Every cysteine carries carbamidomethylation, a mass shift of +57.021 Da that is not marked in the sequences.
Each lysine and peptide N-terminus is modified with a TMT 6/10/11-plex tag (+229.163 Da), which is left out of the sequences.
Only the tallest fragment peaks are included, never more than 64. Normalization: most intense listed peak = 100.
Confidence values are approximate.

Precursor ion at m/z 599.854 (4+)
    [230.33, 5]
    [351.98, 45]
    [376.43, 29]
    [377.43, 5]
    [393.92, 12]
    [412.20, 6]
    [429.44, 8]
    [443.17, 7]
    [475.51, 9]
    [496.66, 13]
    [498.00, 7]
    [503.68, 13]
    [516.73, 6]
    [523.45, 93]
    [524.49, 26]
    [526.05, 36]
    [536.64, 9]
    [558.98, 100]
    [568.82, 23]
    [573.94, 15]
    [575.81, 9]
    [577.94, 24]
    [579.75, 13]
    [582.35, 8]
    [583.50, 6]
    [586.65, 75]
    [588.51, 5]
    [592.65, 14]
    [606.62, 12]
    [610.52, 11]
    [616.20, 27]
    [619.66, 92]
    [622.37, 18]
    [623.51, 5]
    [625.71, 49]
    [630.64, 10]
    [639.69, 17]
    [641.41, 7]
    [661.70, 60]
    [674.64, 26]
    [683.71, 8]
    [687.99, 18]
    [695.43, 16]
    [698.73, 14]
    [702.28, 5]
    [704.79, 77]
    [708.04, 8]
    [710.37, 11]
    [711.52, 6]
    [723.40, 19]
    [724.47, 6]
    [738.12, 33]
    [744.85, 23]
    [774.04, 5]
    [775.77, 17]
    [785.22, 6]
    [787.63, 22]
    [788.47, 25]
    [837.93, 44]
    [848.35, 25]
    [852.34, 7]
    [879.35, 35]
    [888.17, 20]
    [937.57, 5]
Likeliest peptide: KDPDRGYGAGVVTVFK
Match confidence: 99%
Modified residues: only the fixed ones
Formula: C101[13C]12H181N24[15N]3O29
Share of listed intensity explained: 37%
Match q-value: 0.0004
Observed mass: 2395.387 Da
Residues whose order the peaks leave open: K1-D2, P3-A9, G10-V12
Explained peaks: b12^3 = 558.98; y2 = 523.45; b14^3 = 625.71; b2^2 = 351.98; b12^2 = 837.93; y1 = 376.43; y2 iso1 = 524.49; y14^2 = 848.35; b13^2 = 888.17; y4 = 723.40; y3 = 622.37; b13^3 = 592.65; b9^2 = 710.37; y4 iso1 = 724.47; b14^2 = 937.57; y1 iso1 = 377.43; y3 iso1 = 623.51

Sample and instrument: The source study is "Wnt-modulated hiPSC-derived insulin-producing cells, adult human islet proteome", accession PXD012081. The sample derives from Homo sapiens. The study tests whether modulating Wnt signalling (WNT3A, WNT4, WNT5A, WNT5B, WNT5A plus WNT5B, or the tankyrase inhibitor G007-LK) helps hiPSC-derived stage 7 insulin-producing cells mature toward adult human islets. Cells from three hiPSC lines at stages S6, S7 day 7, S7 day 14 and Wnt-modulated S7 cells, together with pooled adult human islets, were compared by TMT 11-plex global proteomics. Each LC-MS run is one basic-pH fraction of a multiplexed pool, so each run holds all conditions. The sample: run type: fraction series; material: hiPSC-derived pancreatic endocrine cells and adult pancreatic islets (mixed in TMT pool); extract: basic pH reversed-phase peptide fraction. Enzyme used for proteolysis: trypsin. Peptides were fragmented with CID and the spectra were recorded on Orbitrap Fusion. Fragment m/z values are accurate only to about 0.5.